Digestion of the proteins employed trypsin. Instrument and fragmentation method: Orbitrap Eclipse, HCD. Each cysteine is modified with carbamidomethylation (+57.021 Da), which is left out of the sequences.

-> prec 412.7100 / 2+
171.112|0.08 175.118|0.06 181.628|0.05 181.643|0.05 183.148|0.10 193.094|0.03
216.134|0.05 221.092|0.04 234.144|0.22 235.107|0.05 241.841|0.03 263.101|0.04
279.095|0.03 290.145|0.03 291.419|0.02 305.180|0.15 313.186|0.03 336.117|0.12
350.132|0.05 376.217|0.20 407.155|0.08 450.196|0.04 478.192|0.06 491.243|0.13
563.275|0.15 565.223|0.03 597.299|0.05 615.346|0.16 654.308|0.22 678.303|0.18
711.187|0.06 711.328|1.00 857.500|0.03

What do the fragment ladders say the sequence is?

For precursor m/z 412.7100 and charge 2+: neutral mass 823.405 Da.

From the C-terminus, the y series, with water plus one proton (19.018) as its origin:
y2 234.144: +215.126 = a gap that could be K + S
y3 305.180: +71.036 = A
y4 376.217: +71.037 = A
y5 491.243: +115.026 = D
y6 654.308: +163.065 = Y
y7 711.328: +57.020 = G
Whole peptide (MH+) minus the last y ion: 113.08 = L/I

b fragments, read from the N-terminus, starting with one proton (1.007):
b2 171.112: +170.105 = a gap that could be A + V, or G + L/I
b(n) 678.303: +507.191 = unidentified residues
What is left from the last b ion to MH+ less water: 128.10 = K

b 678.303 plus y 234.144 differs from the neutral mass plus two protons by 87.03 = S

The peptide comes out as IGYDAASK, calculated mass 823.408 Da. Note that the steps do not separate L from I.

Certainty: 99%
Annotation: 171.112 b2 | 193.094 int(GY-CO) | 216.134 y2-H2O | 221.092 int(GY) | 234.144 y2 | 279.095 int(YD) | 305.180 y3 | 336.117 int(GYD) | 350.132 int(YDA) | 376.217 y4 | 407.155 int(GYDA) | 491.243 y5 | 654.308 y6 | 678.303 b7 | 711.328 y7